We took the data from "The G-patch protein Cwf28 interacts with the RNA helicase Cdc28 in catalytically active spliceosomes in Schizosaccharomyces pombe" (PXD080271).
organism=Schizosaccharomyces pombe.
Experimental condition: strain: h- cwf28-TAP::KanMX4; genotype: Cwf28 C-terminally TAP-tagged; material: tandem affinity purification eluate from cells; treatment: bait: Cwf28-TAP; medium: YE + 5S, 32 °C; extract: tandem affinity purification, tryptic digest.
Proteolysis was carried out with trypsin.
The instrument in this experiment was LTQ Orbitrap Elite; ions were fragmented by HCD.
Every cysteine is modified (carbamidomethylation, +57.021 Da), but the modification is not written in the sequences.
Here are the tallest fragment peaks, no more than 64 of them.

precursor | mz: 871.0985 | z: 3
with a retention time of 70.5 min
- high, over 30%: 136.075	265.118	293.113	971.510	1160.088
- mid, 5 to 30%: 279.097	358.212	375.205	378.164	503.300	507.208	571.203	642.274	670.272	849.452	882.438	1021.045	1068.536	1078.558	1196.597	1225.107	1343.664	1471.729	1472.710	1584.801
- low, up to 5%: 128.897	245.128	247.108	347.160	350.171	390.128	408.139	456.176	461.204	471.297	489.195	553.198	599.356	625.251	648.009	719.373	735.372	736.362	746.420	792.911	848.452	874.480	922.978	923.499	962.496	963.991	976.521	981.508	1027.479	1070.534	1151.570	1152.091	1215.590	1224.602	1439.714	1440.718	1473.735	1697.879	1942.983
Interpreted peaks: 375.21 is y(3) | 503.30 is y(4) | 719.37 is y(6) | 882.44 is y(7) | 981.51 is y(8) | 1068.54 is y(9) | 1196.60 is y(10) | 1343.66 is y(11) | 1471.73 is y(12) | 736.36 is y(12)^2 | 1584.80 is y(13) | 792.91 is y(13)^2 | 1697.88 is y(14) | 849.45 is y(14)^2 | 922.98 is y(15)^2 | 971.51 is y(16)^2 | 1021.05 is y(17)^2 | 1078.56 is y(18)^2 | 1160.09 is y(19)^2 | 1224.60 is y(20)^2 | 293.11 is b(2) | 456.18 is b(3) | 571.20 is b(4) | 670.27 is b(5) | 1027.48 is b(8) | 962.50 is y(16)-H2O^2 | 1151.57 is y(19)-NH3^2 | 553.20 is b(4)-H2O | 265.12 is a(2) | 642.27 is a(5) | 245.13 is int PF | 279.10 is int YD | 350.17 is int SVY | 358.21 is int PFL | 378.16 is int YDV | 390.13 is int EYD-H2O | 408.14 is int EYD | 471.30 is int PFLL | 507.21 is int EYDV | 599.36 is int PFLLQ | 746.42 is int PFLLQF | 136.08 is imm Y | 1225.11 is y(20)^2 isotope
Candidates, best first:
1. YEYDVPFLLQFQSVYTDKPMK [very high, 99%]
Modified residues: none; Molecular formula: C124H179N25O35S; Calculated monoisotopic mass: 2610.2716 Da; Bonds covered: 17 of 20; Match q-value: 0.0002; Protein: Eukaryotic translation initiation factor 4 gamma (tif471, Q10475); Residues: 828-848; Protein's organism: Schizosaccharomyces pombe; Measured neutral mass: 2610.274 Da